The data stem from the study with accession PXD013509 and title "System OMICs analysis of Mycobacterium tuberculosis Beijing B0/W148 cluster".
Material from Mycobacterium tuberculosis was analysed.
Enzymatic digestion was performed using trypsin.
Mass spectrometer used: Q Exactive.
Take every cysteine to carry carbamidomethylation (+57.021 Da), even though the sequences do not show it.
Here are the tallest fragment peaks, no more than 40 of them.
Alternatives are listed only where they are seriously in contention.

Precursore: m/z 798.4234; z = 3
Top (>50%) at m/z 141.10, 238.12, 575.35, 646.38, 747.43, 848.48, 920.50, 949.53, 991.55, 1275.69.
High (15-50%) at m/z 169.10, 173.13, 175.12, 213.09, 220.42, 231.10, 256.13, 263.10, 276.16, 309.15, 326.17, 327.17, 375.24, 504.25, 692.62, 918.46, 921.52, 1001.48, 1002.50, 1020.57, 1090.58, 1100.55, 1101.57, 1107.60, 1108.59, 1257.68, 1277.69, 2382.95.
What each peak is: 141.10 = PA-CO internal | 169.10 = PA internal | 175.12 = y1 | 213.09 = PD internal | 238.12 = PAS-H2O internal | 256.13 = PAS internal | 276.16 = y2 | 327.17 = PASA internal | 375.24 = y3 | 575.35 = y5 | 646.38 = y6 | 747.43 = y7 | 848.48 = y8 | 918.46 = b9 | 949.53 = y9 | 1001.48 = b10-H2O | 1020.57 = y10 | 1090.58 = y11-NH3 | 1100.55 = b11-H2O | 1107.60 = y11 | 1257.68 = y13-H2O | 1275.69 = y13
Peptide call: YGPDVTTLATVPASATTTASLVTR
Posterior probability: 0.99
Mods: none
Calculated mass: 2392.2486 Da
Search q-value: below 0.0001
Taxon: Mycobacterium tuberculosis
Measured neutral mass: 2392.248 Da
Order not fixed by the main ion series: Y1-A9, T10-V11, P12-A13, S20-L21